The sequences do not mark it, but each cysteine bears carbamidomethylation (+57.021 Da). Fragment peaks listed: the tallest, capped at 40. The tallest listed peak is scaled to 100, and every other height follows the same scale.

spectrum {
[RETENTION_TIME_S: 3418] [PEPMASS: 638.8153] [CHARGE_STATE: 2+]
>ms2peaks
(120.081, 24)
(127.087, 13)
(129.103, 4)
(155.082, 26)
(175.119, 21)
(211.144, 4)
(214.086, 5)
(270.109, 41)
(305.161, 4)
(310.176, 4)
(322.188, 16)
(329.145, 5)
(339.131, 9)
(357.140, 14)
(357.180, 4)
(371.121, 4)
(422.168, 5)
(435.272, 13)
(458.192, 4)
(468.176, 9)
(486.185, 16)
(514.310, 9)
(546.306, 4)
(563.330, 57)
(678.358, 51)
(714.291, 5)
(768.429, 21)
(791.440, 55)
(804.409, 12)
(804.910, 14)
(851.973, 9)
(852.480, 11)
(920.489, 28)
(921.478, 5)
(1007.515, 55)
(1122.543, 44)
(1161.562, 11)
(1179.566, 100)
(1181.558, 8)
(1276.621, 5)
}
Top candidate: PGDSEIDQLFR (prob. 99%)
Theoretical neutral mass: 1275.6095 Da; Mass error: +5.1 ppm; Bond coverage: 10 of 10; Observed mass: 1275.616 Da; Residues whose order the peaks leave open: none
Assignments: imm. F = 120.081; a2 = 127.087; b2 = 155.082; y1 = 175.119; b3 = 270.109; y2-NH3 = 305.161; y2 = 322.188; a4 = 329.145; b4-H2O = 339.131; b4 = 357.140; y3 = 435.272; b5-H2O = 468.176; b5 = 486.185; y4-NH3 = 546.306; y4 = 563.330; y5 = 678.358; b7 = 714.291; y6 = 791.440; y7 = 920.489; y8 = 1007.515; y9 = 1122.543; y10-H2O = 1161.562; y10 = 1179.566; p = 1276.621

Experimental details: The material is from Homo sapiens. The peptide ions were fragmented by HCD.